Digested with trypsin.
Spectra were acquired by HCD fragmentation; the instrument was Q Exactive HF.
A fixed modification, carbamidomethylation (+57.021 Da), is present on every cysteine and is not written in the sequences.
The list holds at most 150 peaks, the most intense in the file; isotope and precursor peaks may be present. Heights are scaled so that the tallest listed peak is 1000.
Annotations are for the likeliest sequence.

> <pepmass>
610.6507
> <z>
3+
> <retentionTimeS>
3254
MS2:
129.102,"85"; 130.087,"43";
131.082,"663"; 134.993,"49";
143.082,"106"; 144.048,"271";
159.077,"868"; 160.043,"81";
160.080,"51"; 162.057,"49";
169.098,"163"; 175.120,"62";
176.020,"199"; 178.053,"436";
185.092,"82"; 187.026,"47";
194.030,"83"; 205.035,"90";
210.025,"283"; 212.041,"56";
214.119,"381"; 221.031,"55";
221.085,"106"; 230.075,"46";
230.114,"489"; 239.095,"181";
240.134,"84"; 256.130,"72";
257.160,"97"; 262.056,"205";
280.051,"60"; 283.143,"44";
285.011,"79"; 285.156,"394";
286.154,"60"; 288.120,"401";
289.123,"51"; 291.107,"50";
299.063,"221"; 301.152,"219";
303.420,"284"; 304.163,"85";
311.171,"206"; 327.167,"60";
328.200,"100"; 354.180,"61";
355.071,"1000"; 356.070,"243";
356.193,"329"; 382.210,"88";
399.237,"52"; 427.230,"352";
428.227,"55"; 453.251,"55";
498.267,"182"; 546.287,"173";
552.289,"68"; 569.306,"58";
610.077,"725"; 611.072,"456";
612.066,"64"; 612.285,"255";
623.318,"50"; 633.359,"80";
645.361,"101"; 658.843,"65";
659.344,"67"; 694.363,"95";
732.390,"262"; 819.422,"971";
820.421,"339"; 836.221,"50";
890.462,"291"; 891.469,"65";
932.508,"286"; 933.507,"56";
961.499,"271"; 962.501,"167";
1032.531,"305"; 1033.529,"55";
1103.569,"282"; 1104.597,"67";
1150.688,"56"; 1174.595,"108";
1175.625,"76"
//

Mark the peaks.
y6 at 633.359, y8 at 819.422, y9 at 890.462, y10 at 961.499, y11 at 1032.531, y12 at 1103.569, y12++ at 552.289, y13 at 1174.595, y14++ at 623.318, y15++ at 658.843, y16++ at 694.363, b2 at 159.077, b3 at 230.114, b4 at 301.152, y1-H2O at 129.102, y1-NH3 at 130.087, b4-H2O at 283.143, b5-H2O at 354.180, a2 at 131.082, internal AAA at 214.119, internal AAAA at 285.156, internal SEA at 288.120, b2 M+1 at 160.080, internal SEA M+1 at 289.123, y15++ M+1 at 659.344, y8 M+1 at 820.421, y9 M+1 at 891.469, y10 M+1 at 962.501, y11 M+1 at 1033.529

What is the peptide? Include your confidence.
SAAAAAAAAAAAAAADKSEAAK
Reliability: confident

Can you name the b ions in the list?
b2, b3 and b4.

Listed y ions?
y6, y8, y9, y10, y11, y12, y13, y14, y15 and y16.